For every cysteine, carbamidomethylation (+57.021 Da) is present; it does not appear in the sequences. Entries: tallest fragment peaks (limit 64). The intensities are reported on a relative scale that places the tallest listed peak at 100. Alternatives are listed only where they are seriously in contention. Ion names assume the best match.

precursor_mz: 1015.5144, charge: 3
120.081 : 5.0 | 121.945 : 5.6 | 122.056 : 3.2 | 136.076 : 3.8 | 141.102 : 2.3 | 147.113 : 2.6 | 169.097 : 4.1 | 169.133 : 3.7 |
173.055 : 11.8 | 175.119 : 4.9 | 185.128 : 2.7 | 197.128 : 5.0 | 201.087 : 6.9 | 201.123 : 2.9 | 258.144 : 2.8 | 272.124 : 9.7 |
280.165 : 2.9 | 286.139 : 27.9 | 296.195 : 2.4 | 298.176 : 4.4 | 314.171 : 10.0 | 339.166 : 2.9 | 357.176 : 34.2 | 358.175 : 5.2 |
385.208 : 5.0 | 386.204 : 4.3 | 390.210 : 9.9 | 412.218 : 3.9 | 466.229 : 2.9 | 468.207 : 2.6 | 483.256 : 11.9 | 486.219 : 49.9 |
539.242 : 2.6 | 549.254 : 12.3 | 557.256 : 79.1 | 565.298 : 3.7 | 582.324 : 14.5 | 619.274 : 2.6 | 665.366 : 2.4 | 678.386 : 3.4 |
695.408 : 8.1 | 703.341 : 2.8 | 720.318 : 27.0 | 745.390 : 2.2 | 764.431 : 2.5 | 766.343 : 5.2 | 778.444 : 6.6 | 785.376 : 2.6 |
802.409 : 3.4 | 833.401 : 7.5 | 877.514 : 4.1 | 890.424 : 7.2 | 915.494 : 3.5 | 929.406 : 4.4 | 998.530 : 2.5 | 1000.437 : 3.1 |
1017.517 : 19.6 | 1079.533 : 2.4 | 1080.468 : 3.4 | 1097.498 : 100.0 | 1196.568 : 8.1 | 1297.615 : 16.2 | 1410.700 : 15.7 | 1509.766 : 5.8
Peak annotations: y1 +R at 175.119, y3 +SQ at 390.210, y5 +ND at 619.274, y6 +F at 766.343, y7 +Y at 929.406, y8 +A at 1000.437, y9 +P at 1097.498, y9^2+ at 549.254, y10 +V at 1196.568, y11 +T at 1297.615, y12 +I at 1410.700, y13 +V at 1509.766, b1 +[Carbamyl]-E at 173.055, b2 +I at 286.139, b3 +A at 357.176, b4 +E at 486.219, b5 +A at 557.256, b6 +Y at 720.318, b7 +L at 833.401, b8 +G at 890.424, y9-NH3 at 1080.468, b3-H2O at 339.166, b4-H2O at 468.207, b5-H2O at 539.242, a2 at 258.144, PA-CO internal at 141.102, PA internal at 169.097, PV-CO internal at 169.133, IA internal at 185.128, PV internal at 197.128, AE internal at 201.087, VT internal at 201.123, AEA internal at 272.124, PVT-H2O internal at 280.165, PVT internal at 298.176, IAE internal at 314.171, IAEA internal at 385.208, VTNA internal at 386.204, PVTN internal at 412.218, PVTNA internal at 483.256, PVTNAV internal at 582.324, Imm-F at 120.081, Imm-Y at 136.076
Sequences that fit: {"[Carbamyl]-EIAEAYLGYPVTNAVITVPAYFNDSQR": "90%"}
PTMs: carbamylation on the N-terminus; Molecular formula: C138H206N34O44; Theoretical neutral mass: 3043.4927 Da; Precursor error: +9.4 ppm; Matched intensity: 86%; Bond coverage: 19 of 26; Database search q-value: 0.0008; Order taken from the database: Y9-A14, N23-D24, S25-Q26

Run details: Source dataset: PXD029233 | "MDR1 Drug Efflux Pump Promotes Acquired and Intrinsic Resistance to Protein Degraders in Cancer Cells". Organism(s): Homo sapiens. The sample: strain: SUM159; material: cancer cells; resistance: MZ1-resistant; extract: total proteome. Proteins were cut into peptides with trypsin. The experiment used HCD for fragmentation.